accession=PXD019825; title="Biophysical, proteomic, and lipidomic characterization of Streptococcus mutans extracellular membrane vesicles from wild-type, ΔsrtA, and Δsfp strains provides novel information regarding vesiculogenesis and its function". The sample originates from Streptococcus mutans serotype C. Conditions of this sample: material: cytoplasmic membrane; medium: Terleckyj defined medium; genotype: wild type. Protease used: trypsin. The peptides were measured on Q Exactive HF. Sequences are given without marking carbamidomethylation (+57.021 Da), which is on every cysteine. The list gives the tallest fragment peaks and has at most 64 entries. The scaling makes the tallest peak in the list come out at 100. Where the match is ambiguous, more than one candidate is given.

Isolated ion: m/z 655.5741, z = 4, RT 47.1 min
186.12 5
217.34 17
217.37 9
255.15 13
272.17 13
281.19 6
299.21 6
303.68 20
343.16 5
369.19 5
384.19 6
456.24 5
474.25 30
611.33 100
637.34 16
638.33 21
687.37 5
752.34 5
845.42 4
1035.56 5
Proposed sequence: GKLPCFNNNAHYSVATASNVPTEK (0.90)
Molecular formula: C113H175N33O37S
Share of listed intensity explained: 22%
Bond coverage: 6 of 23
From protein: ATP-binding protein (SMU_683, Q8DV33)
Residues: 187-210
Neutral mass: 2618.267 Da
Order not fixed by the main ion series: G1-K2, P4-S13, V14-T16, A17-S18, N19-V20, P21-K24
Peak assignments:
186.12 5 b2
217.34 17 ?
217.37 9 ?
255.15 13 ?
272.17 13 ?
281.19 6 b3-18
299.21 6 b3
303.68 20 ?
343.16 5 ?
369.19 5 ?
384.19 6 ?
456.24 5 y4-18
474.25 30 y4
611.33 100 ?
637.34 16 ?
638.33 21 ?
687.37 5 y6
752.34 5 b13^2
845.42 4 y8
1035.56 5 ?